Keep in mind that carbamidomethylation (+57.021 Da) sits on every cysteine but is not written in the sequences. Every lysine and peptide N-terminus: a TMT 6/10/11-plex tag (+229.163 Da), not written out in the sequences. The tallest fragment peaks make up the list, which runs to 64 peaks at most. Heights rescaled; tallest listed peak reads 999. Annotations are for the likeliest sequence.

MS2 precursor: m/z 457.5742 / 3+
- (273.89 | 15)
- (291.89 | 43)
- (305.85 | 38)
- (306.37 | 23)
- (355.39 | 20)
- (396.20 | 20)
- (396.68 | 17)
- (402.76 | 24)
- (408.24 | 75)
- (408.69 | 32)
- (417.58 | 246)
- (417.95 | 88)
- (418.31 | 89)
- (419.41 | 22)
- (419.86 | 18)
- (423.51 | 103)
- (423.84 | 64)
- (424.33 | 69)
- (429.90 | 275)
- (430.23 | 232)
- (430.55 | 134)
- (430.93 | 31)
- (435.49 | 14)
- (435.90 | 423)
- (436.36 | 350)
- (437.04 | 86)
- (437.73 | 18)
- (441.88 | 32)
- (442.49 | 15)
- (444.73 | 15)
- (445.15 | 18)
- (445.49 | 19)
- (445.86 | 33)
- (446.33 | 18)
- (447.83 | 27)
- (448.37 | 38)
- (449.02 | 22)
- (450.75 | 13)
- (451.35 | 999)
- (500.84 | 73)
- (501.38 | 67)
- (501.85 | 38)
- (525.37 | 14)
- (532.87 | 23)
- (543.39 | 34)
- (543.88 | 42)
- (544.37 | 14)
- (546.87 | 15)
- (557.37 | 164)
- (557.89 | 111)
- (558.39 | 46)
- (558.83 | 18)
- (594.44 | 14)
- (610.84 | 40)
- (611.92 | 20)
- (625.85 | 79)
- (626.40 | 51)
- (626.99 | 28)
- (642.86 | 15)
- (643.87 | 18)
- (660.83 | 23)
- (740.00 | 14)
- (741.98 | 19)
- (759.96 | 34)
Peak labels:
- b8^3+, 418.31
- b6^2+, 501.38
- b7^2+, 557.89
- b8^2+, 626.40
First choice: M[Oxidation]PHVQYIHT (80%); or MP[Oxidation]HVQYIHT (15%)
Positional isomers that this scan does not fully resolve.
Organism: Homo sapiens

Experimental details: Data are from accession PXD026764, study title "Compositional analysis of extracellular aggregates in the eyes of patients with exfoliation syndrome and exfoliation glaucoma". The analysed material came from Homo sapiens. Sample conditions: material: lens capsule; fraction: 21% acetonitrile elution step. The enzyme used for digestion was trypsin. The fragmentation method was CID, and the measurements were made on Orbitrap Fusion. The fragment scans are low resolution (about ±0.5 m/z).